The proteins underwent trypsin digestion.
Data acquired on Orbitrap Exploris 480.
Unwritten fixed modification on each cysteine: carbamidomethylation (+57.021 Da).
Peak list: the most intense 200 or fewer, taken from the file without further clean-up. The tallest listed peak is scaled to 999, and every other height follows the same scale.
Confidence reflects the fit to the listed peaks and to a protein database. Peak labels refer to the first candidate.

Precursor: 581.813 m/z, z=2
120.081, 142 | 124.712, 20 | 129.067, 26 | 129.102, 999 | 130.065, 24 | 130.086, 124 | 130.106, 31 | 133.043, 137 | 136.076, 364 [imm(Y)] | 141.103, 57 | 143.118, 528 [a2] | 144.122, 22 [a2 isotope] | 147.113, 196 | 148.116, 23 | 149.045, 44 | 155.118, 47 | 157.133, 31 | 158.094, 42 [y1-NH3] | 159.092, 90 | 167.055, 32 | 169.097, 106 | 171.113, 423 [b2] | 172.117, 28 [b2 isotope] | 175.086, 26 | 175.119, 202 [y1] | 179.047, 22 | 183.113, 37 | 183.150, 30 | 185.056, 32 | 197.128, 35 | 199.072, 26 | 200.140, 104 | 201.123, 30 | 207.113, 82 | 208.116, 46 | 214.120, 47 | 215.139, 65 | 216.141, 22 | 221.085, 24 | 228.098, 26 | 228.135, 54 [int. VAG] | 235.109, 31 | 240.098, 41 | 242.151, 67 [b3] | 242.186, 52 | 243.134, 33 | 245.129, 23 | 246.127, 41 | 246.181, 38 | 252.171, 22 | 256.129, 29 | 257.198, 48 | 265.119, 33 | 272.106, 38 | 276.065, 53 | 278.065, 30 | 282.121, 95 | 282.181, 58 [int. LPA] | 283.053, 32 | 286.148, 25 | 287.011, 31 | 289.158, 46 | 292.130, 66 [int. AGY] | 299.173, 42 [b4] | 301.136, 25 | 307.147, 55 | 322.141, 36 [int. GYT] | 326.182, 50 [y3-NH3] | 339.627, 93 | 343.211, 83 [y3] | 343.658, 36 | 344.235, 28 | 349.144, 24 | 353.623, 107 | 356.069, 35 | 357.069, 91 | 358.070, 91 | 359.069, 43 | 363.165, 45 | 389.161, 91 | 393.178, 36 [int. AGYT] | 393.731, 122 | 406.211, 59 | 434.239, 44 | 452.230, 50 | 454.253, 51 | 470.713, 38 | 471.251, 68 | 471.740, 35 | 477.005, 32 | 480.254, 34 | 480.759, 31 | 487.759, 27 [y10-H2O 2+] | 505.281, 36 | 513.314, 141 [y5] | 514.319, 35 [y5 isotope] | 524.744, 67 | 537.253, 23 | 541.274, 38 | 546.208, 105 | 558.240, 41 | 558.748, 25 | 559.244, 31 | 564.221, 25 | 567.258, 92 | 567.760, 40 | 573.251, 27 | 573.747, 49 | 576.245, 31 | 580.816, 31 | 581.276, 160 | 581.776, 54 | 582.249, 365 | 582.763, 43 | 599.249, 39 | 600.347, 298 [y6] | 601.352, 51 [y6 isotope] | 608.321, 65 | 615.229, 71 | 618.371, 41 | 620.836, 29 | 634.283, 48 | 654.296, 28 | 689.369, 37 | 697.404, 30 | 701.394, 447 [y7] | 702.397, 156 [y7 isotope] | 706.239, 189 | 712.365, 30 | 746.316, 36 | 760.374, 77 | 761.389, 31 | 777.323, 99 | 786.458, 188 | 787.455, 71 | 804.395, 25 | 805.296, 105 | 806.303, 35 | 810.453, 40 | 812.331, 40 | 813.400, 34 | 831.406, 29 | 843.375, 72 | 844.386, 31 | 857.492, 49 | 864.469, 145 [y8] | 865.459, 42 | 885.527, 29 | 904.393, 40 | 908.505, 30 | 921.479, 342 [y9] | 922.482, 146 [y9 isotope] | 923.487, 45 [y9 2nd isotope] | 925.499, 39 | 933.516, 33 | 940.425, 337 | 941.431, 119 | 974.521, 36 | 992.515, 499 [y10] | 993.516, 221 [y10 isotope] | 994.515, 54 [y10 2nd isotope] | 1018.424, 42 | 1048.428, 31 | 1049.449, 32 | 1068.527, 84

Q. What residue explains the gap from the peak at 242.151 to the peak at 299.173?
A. The residue mass of glycine (G) is 57.021, which matches the gap of 57.022.

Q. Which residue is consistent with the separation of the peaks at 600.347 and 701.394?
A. Gap of 101.047 observed, consistent with residue mass 101.048 for threonine (T).

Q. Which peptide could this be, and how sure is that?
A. AVAGYTSGLPAR (confidence 99%)
Likely also present: KCTDLAAKAPAIVCVK (3+, m/z 582.32): 147.113 [y1]; 246.181 [y2]; 406.211 [y3]; 505.281 [y4]; 786.458 [y7]; 857.492 [y8]